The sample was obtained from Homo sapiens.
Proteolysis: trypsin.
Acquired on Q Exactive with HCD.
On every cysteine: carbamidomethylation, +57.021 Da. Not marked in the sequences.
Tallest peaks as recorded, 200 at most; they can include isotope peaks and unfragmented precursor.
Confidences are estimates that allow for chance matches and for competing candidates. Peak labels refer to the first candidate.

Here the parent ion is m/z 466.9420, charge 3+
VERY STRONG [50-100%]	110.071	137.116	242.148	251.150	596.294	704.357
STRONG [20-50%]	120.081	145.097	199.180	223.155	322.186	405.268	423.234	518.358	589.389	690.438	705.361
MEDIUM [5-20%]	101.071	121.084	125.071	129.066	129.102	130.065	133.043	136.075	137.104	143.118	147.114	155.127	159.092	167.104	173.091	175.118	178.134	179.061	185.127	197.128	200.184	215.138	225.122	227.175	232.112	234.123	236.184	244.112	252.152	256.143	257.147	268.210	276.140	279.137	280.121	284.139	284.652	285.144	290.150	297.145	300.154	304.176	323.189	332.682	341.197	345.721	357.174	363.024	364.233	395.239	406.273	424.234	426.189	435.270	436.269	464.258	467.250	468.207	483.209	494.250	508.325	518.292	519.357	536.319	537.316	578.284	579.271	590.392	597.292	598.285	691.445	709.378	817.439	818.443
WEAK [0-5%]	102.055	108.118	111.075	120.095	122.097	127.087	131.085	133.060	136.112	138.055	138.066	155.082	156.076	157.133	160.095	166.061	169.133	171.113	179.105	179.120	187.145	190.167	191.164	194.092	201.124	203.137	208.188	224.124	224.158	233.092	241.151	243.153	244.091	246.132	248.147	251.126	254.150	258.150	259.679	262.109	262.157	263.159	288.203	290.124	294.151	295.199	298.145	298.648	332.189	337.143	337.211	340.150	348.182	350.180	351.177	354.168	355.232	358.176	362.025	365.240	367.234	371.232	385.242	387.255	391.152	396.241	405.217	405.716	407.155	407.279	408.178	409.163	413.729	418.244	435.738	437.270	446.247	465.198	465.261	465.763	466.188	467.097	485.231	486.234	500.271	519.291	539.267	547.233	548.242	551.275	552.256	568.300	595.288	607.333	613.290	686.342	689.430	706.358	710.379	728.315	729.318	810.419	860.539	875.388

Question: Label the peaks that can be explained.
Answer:
y1-H2O 137.116
imm. H 110.071
b5 596.294
y6 690.438
int(ALH) 322.186
int(TALH) 423.234
y3 405.268
y5 589.389
y4 518.358
y2 268.210
y1 155.127
y6 isotope 691.445
int(LHI) 364.233
b3 426.189
y5 isotope 590.392
a1 133.043
b2 297.145
b5 isotope 597.292
int(ALHI) 435.270
int(TALH) isotope 424.234
y6++ 345.721
b6 709.378
b5-H2O 578.284
int(ALH) isotope 323.189
b2-H2O 279.137
b5-NH3 579.271
y4 isotope 519.357
b2-NH3 280.121
int(ELG) 300.154
y3 isotope 406.273
b6 isotope 710.379
imm. E 102.055
imm. H isotope 111.075
a5 568.300
b4 539.267
int(LGIT) 385.242
b3-H2O 408.178
y3 2nd isotope 407.279
b3-NH3 409.163
y8 860.539
y4++ 259.679
y3++ 203.137
b7 810.419
y3-H2O 387.255
y5++ 295.199
int(LHI) isotope 365.240
y6-NH3++ 337.211

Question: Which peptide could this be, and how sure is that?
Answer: CK[Label:13C(6)15N(2)]ELGITALHIK[Label:13C(6)15N(2)]
Conf.: 0.99

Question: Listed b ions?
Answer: b2, b3, b4, b5, b6 and b7.